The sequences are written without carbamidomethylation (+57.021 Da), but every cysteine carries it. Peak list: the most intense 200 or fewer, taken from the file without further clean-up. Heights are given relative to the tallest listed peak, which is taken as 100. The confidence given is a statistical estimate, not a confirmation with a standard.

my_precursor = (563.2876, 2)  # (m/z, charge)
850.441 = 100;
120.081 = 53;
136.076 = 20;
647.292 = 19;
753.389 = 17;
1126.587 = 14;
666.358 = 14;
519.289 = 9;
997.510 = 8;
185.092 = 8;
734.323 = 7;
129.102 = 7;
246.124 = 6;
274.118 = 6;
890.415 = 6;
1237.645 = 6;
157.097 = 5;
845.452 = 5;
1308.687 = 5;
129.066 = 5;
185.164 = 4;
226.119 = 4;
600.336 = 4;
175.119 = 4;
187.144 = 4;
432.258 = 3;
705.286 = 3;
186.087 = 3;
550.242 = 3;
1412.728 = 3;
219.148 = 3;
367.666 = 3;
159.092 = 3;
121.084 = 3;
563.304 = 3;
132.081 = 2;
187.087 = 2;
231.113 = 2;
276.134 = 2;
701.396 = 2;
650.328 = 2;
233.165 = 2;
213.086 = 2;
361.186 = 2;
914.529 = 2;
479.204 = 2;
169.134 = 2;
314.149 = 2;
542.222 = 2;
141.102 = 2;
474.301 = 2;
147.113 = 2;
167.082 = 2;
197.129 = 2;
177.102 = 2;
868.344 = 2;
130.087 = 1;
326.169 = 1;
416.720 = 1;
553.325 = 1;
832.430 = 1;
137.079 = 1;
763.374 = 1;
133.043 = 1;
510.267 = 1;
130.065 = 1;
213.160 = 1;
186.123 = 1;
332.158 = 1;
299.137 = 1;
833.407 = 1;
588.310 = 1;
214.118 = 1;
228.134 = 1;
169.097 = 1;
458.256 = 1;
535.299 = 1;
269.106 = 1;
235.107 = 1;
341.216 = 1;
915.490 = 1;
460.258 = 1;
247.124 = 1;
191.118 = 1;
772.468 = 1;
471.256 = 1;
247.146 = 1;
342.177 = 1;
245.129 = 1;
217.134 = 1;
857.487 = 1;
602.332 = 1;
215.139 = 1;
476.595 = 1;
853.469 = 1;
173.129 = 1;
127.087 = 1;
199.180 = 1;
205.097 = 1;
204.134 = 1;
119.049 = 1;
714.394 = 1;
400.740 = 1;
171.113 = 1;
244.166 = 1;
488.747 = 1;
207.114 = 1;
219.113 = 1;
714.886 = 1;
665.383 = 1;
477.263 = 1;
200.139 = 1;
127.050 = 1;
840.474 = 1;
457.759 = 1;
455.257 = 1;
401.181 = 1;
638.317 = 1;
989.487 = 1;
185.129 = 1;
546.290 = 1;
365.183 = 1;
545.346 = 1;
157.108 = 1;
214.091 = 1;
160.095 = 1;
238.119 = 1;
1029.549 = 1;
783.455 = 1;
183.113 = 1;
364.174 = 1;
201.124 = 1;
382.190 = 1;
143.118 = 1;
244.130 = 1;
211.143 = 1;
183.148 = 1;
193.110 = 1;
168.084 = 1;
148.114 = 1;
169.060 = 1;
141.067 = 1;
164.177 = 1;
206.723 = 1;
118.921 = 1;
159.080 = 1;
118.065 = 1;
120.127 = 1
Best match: AGFPSFSGLSR
Assignment confidence: confident
Molecular formula: C51H76N14O15
Mass error: -0.7 ppm
Intensity explained: 52%
Backbone bonds with an ion: 7 of 10
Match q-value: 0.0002
Protein match: Biliverdin reductase catalytic domain-containing protein (NEMVEDRAFT_v1g220734, A7T143)
Residues: 79-89
Assignments: [(120.081, "immonium F"), (121.084, "immonium F 13C"), (129.066, "b2"), (143.118, "internal GL-CO"), (157.097, "internal PS-CO"), (157.108, "y1-H2O"), (167.082, "internal PS-H2O"), (168.084, "internal PS-H2O 13C"), (171.113, "internal GL"), (173.129, "internal LS-CO"), (175.119, "y1"), (177.102, "internal GF-CO"), (183.113, "internal LS-H2O"), (185.092, "internal PS"), (201.124, "internal LS"), (205.097, "internal GF"), (207.114, "internal SF-CO"), (217.134, "internal FP-CO"), (235.107, "internal SF"), (245.129, "internal FP"), (276.134, "b3"), (314.149, "internal FPS-H2O"), (332.158, "internal FPS"), (416.720, "y8-H2O++"), (432.258, "y4"), (519.289, "y5"), (666.358, "y6"), (753.389, "y7"), (832.430, "y8-H2O"), (850.441, "y8"), (997.510, "y9")]

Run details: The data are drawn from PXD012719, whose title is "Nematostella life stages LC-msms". The specimen is from Nematostella vectensis. Proteins were cut into peptides with trypsin. The data come from Q Exactive. Peaks come from MaxQuant's processed lists, in which most multiply charged fragments are given as 1+.